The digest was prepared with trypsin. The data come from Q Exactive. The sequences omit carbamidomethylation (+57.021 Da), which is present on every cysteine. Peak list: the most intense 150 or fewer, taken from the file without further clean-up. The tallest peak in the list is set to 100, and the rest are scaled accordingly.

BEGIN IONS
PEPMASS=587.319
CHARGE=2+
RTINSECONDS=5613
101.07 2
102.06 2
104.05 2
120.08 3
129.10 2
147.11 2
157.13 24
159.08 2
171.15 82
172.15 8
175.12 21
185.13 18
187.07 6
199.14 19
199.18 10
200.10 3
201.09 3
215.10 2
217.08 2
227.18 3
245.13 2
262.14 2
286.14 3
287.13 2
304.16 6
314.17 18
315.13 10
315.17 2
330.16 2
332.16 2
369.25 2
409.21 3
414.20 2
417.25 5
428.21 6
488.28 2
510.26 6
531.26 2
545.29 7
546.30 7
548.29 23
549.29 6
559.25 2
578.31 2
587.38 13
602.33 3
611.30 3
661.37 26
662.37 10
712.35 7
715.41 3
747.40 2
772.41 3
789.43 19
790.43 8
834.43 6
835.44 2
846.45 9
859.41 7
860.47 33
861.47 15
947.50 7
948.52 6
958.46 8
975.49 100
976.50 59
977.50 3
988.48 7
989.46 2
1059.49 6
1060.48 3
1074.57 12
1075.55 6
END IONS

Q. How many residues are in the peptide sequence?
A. It has 10 residues.

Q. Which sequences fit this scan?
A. VVDAQIMLER
Confidence: 99%

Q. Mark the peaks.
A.
- y1, 175.12
- y2, 304.16
- y3, 417.25
- y4, 548.29
- y5, 661.37
- y6, 789.43
- y7, 860.47
- y8, 975.49
- y9, 1074.57
- b2, 199.14
- b3, 314.17
- y2-NH3, 287.13
- y4-NH3, 531.26
- y6-NH3, 772.41
- y8-NH3, 958.46
- a2, 171.15
- precursor-H2O^2+, 578.31
- int(DA-CO), 159.08
- int(DA), 187.07
- int(AQ), 200.10
- int(VD), 215.10
- int(IM), 245.13
- int(VDA), 286.14
- int(DAQ), 315.13
- int(VDAQ), 414.20
- int(DAQI), 428.21
- immonium Q, 101.07
- immonium E, 102.06
- immonium M, 104.05
- a2 isotope, 172.15
- y4 isotope, 549.29
- y5 isotope, 662.37
- y6 isotope, 790.43
- y7 isotope, 861.47
- y8 isotope, 976.50
- y8 2nd isotope, 977.50

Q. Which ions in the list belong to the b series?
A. b2 and b3.

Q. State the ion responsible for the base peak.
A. m/z 975.49 represents y8, namely the last 8 residues (DAQIMLER), charge 1+.